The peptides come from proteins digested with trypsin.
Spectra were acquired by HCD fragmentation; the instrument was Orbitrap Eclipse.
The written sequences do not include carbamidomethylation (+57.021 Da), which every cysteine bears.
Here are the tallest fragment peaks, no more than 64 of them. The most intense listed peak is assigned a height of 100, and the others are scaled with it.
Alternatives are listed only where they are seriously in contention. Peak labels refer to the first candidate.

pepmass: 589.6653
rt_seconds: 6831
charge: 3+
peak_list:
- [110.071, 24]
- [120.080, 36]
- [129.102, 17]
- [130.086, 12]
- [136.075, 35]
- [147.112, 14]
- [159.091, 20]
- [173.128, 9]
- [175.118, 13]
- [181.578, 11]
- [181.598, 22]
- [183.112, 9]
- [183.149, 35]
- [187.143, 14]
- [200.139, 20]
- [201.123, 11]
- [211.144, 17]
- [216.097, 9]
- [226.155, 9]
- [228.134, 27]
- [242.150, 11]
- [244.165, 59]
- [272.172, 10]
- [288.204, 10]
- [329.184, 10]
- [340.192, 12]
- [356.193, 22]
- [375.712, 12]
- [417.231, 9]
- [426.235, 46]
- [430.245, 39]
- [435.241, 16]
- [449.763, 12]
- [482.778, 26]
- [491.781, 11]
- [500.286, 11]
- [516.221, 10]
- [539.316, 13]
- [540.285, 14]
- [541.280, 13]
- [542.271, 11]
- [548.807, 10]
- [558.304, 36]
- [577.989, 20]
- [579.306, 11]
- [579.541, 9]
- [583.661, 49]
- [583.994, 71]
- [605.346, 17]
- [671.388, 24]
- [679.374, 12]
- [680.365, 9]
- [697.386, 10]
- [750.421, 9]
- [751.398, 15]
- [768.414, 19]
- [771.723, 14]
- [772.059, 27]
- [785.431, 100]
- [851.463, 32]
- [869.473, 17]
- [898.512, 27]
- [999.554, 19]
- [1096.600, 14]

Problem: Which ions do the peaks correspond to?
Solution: y1 +K at 147.112, y2 +P at 244.165, y3 +W at 430.245, y4 +Q at 558.304, y5 +I at 671.388, y6 +N at 785.431, y7 +L at 898.512, y7²⁺ at 449.763, y8 +T at 999.554, y8²⁺ at 500.286, b2 +PL at 211.144, b4 +TN at 426.235, b5 +L at 539.316, b7 +GT at 697.386, b9 +AT at 869.473, b11 +LN at 1096.600, y1-H2O at 129.102, y1-NH3 at 130.086, y2-H2O at 226.155, y4-NH3 at 541.280, b7-H2O at 679.374, b7-NH3 at 680.365, b8-H2O at 750.421, b8-NH3 at 751.398, b9-H2O at 851.463, a2 at 183.149, precursor-H2O³⁺ at 583.661, precursor-NH3³⁺ at 583.994, internal NL-CO at 200.139, internal TN at 216.097, internal NL at 228.134, internal IQ at 242.150, internal LTN at 329.184, internal NIQ at 356.193, internal NIQW at 542.271, immonium W at 159.091

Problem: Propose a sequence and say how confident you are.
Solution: PLTNLGTATLNIQWPK, probability 99%

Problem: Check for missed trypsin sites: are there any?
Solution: No site was missed.